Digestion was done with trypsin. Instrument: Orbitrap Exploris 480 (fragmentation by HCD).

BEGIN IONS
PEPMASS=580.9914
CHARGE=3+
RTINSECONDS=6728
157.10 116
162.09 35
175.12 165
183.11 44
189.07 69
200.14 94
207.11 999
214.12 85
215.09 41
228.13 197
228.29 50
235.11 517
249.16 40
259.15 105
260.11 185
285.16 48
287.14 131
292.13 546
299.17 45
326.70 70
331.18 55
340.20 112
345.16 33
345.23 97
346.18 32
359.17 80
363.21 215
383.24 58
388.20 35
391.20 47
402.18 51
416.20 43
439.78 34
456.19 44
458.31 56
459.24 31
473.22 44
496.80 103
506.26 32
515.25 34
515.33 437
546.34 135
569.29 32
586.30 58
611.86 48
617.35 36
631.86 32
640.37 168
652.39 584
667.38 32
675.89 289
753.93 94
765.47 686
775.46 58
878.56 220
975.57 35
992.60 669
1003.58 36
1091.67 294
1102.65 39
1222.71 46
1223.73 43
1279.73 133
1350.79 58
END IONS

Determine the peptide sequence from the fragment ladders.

The precursor has m/z 580.9914 and charge 3+, which gives a neutral mass of 1739.952 Da.

y series, read from the C-terminus, beginning at water plus a proton (19.018):
y1 175.12: +156.10 = R
y3 345.23: +170.11 = a gap that fits A + V, or G + L/I (order open)
y4 458.31: +113.08 = L/I
y5 515.33: +57.02 = G
y6 652.39: +137.06 = H
y7 765.47: +113.08 = L/I
y8 878.56: +113.09 = L/I
y9 992.60: +114.04 = N
y10 1091.67: +99.07 = V
y11 1222.71: +131.04 = M
y12 1279.73: +57.02 = G
From the final y ion to the whole peptide (MH+): 461.23 = an open gap

Beginning at a proton (1.007), read the b ions from the N-terminus:
b2 235.11: +234.10 = a gap that fits A + Y, or F + S, or H + P (order open)
b3 292.13: +57.02 = G
b4 391.20: +99.07 = V

Between the cleavages of b 391.20 and y 1279.73, by the precursor mass: 71.04 = A

Sequence with mass gaps: [gap 234.10]GVAGMVNLLHGL[gap 170.11]R. I and L are not distinguished.

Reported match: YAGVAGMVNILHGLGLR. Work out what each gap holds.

Gap 234.10 -> YA (234.100)
Gap 170.11 -> GL (170.106)
Peptide mass: 1739.950 Da (calculated).

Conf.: 99%
Fragment matches:
- 207.11: a2
- 765.47: y7
- 992.60: y9
- 652.39: y6
- 292.13: b3
- 235.11: b2
- 515.33: y5
- 1091.67: y10
- 675.89: y13(2+)
- 878.56: y8
- 363.21: a4
- 228.13: int(NI)
- 260.11: int(AGM)
- 640.37: y12(2+)
- 175.12: y1
- 546.34: y10(2+)
- 1279.73: y12
- 157.10: int(GV)
- 496.80: y9(2+)
- 345.23: y3
- 200.14: int(NI-CO)
- 753.93: y15(2+)
- 214.12: int(VN)
- 359.17: int(VAGM)
- 326.70: y6(2+)
- 189.07: int(GM)
- 383.24: y7(2+)
- 458.31: y4
- 402.18: int(GMVN)
- 611.86: y11(2+)
- 285.16: int(GVAG)
- 391.20: b4
- 1222.71: y11
- 299.17: int(AGVA)
- 975.57: y9-NH3
- 439.78: y8(2+)
- 667.38: y13-NH3(2+)
- 631.86: y12-NH3(2+)